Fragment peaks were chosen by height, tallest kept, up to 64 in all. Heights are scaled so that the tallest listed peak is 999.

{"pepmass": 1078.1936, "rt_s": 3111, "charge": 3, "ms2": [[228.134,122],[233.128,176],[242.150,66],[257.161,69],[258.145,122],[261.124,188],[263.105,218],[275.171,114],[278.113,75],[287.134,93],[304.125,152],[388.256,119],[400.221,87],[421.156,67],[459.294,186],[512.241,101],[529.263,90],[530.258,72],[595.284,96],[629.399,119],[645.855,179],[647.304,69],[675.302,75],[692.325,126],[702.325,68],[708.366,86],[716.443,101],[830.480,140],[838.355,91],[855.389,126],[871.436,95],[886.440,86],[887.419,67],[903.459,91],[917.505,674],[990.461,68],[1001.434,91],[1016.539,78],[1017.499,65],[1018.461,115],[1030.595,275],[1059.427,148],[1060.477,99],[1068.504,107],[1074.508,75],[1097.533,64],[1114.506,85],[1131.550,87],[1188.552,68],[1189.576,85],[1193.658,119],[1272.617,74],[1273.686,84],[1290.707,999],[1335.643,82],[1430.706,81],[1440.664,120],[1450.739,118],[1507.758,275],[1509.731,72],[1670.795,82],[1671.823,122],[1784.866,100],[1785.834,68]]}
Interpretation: ATNLEYYYLGFLNYGC[+57.0215]PYLSNSGLAIQK
Assignment confidence: 65%
Alternatives: ATNLEYYYLGFLNYGC[+57.0215]PYISNSGLAIQK (30%)
Neutral mass: 3231.559 Da
Peak identities for the leading candidate: 1290.707 y12+, 917.505 y9+, 1030.595 y10+, 1507.758 y14+, 261.124 internal PY, 459.294 y4+, 645.855 y12++, 233.128 internal PY-CO, 830.480 y8+, 692.325 b6+, 855.389 b7+, 258.145 y2-NH3+, 228.134 internal NL, 388.256 y3+, 629.399 y6+, 1193.658 y11+, 1450.739 y13+, 1018.461 b8+, 275.171 y2+, 512.241 b5-NH3+, 716.443 y7+, 1784.866 y16+, 287.134 b3+, 1001.434 b8-NH3+, 838.355 b7-NH3+, 529.263 b5+, 400.221 b4+, 1131.550 b9+, 1114.506 b9-NH3+, 1273.686 y12-NH3+, 1335.643 b11+, 1430.706 b12-H2O+, 278.113 internal NY, 675.302 b6-NH3+, 257.161 y2-H2O+, 1188.552 b10+, 990.461 a8+, 421.156 internal C[+57.0215]PY, 242.150 internal IQ

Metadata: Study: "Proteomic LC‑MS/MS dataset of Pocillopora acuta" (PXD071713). Species of origin: Pocillopora acuta. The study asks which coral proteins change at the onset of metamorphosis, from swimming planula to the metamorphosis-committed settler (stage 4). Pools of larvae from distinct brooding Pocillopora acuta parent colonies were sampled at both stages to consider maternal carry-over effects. The sample: material: whole larvae (pool of 10); time: stage 4 settler. Protein cleavage by trypsin. Fragmentation was carried out by HCD, with Q Exactive HF as the instrument.